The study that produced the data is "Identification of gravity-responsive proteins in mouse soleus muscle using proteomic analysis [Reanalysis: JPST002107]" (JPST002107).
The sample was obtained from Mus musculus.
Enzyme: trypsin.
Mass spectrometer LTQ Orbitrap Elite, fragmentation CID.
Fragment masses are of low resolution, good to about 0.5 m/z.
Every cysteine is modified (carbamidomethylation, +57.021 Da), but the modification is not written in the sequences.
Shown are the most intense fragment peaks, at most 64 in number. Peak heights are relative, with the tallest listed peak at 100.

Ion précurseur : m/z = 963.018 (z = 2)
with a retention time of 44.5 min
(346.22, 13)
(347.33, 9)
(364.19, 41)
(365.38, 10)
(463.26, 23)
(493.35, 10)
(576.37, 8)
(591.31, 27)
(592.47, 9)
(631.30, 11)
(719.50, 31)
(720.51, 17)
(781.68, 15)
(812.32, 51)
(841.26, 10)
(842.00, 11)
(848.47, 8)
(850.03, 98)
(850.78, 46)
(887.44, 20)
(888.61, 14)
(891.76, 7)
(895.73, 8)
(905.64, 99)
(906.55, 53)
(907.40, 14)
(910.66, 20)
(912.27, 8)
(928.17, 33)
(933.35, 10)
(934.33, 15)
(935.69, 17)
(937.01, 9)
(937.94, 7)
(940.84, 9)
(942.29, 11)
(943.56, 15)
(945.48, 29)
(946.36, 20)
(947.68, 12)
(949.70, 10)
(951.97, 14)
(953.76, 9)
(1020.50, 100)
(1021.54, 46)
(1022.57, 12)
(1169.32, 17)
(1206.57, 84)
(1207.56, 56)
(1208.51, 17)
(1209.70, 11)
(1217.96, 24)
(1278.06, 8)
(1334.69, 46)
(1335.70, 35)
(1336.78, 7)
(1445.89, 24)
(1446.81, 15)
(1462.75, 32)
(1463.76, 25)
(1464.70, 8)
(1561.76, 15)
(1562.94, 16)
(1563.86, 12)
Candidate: LIHVQKWN[Deamidated]GQETTLTR (confidence 80%); else LIHVQKWNGQ[Deamidated]ETTLTR (confidence 5%); else something else (confidence 15%)
Same sequence; the site is what is uncertain.
Ions assigned, taking the likeliest candidate:
(346.22, 13) = b3-H2O
(347.33, 9) = ?
(364.19, 41) = b3
(365.38, 10) = b3 isotope
(463.26, 23) = b4
(493.35, 10) = ?
(576.37, 8) = ?
(591.31, 27) = y5 or b5
(592.47, 9) = ?
(631.30, 11) = ?
(719.50, 31) = b6
(720.51, 17) = ?
(781.68, 15) = y13(2+)
(812.32, 51) = ?
(841.26, 10) = ?
(842.00, 11) = ?
(848.47, 8) = y7
(850.03, 98) = y14(2+)
(850.78, 46) = ?
(887.44, 20) = b7-H2O or y8-H2O
(888.61, 14) = ?
(891.76, 7) = ?
(895.73, 8) = ?
(905.64, 99) = b7 or y8
(906.55, 53) = ?
(907.40, 14) = ?
(910.66, 20) = ?
(912.27, 8) = ?
(928.17, 33) = ?
(933.35, 10) = ?
(934.33, 15) = ?
(935.69, 17) = ?
(937.01, 9) = ?
(937.94, 7) = ?
(940.84, 9) = ?
(942.29, 11) = ?
(943.56, 15) = ?
(945.48, 29) = ?
(946.36, 20) = ?
(947.68, 12) = ?
(949.70, 10) = ?
(951.97, 14) = ?
(953.76, 9) = ?
(1020.50, 100) = y9
(1021.54, 46) = y9 isotope
(1022.57, 12) = ?
(1169.32, 17) = ?
(1206.57, 84) = y10
(1207.56, 56) = y10 isotope
(1208.51, 17) = ?
(1209.70, 11) = ?
(1217.96, 24) = ?
(1278.06, 8) = ?
(1334.69, 46) = y11
(1335.70, 35) = y11 isotope
(1336.78, 7) = ?
(1445.89, 24) = ?
(1446.81, 15) = ?
(1462.75, 32) = y12
(1463.76, 25) = y12 isotope
(1464.70, 8) = ?
(1561.76, 15) = y13
(1562.94, 16) = y13 isotope
(1563.86, 12) = ?